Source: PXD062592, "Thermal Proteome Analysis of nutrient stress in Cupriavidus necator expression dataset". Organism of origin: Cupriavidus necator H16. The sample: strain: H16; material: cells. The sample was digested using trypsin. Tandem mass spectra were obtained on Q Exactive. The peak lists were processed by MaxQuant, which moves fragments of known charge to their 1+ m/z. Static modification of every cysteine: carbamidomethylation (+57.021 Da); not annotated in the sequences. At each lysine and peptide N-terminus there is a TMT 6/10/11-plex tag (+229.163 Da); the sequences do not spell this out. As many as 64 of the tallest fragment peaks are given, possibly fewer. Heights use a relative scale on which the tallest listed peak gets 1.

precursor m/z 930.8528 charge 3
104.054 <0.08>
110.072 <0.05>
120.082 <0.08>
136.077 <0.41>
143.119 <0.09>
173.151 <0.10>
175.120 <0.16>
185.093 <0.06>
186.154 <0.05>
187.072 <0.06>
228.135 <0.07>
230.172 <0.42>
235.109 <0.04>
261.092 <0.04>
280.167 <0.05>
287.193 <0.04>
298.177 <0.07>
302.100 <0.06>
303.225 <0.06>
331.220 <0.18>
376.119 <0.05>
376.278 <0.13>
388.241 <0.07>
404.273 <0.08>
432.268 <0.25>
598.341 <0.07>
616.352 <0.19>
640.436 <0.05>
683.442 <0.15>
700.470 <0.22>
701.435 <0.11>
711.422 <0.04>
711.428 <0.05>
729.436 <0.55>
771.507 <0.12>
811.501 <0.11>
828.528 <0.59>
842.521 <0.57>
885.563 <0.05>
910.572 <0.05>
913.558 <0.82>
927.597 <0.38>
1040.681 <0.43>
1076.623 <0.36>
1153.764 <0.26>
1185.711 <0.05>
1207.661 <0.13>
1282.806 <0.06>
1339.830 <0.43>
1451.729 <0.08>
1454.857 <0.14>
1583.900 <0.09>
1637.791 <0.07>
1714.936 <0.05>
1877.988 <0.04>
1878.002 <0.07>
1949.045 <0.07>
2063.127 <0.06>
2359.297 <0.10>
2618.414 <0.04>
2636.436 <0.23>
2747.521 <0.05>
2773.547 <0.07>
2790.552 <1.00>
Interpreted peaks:
| m/z | ion |
|---|---|
| 175.12 | y1 +R |
| 700.47 | y4 +PAK |
| 771.51 | y5 +A |
| 828.53 | y6 +G |
| 927.60 | y7 +V |
| 1040.68 | y8 +L |
| 1153.76 | y9 +I |
| 1282.81 | y10 +E |
| 1339.83 | y11 +G |
| 1454.86 | y12 +D |
| 1583.90 | y13 +E |
| 1714.94 | y14 +M |
| 1878.00 | y15 +Y |
| 1949.05 | y16 +A |
| 2359.30 | y20 |
| 331.22 | b1 +T |
| 432.27 | b2 +T |
| 616.35 | b4 +PS |
| 729.44 | b5 +I |
| 842.52 | b6 +I |
| 913.56 | b7 +A |
| 1076.62 | b8 +Y |
| 1207.66 | b9 +M |
| 1451.73 | b11 +ED |
| 1637.79 | b13 +GE |
| 683.44 | y4-NH3 |
| 811.50 | y6-NH3 |
| 910.57 | y7-NH3 |
| 598.34 | b4-H2O |
| 711.42 | b5-H2O |
| 303.23 | a1 |
| 404.27 | a2 |
| 885.56 | a7 |
| 2790.55 | p |
| 185.09 | int PS |
| 187.07 | int GE |
| 228.14 | int VGA |
| 235.11 | int AY |
| 261.09 | int ME |
| 280.17 | int PSI-H2O |
| 298.18 | int PSI |
| 302.10 | int EDG |
| 376.12 | int MED |
| 104.05 | imm. M |
| 136.08 | imm. Y |
| 230.17 | whole tag |
Candidate: TTPSIIAYMEDGEILVGAPAKR [99%]
Molecular formula: C119[13C]8H210N28[15N]2O37S; Calculated mass: 2789.5403 Da; Intensity explained: 87%; Bond coverage: 18 of 21; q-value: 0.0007; Source protein: Chaperone protein DnaK (dnaK, Q0K757); Location: 35-56; Protein's organism: Cupriavidus necator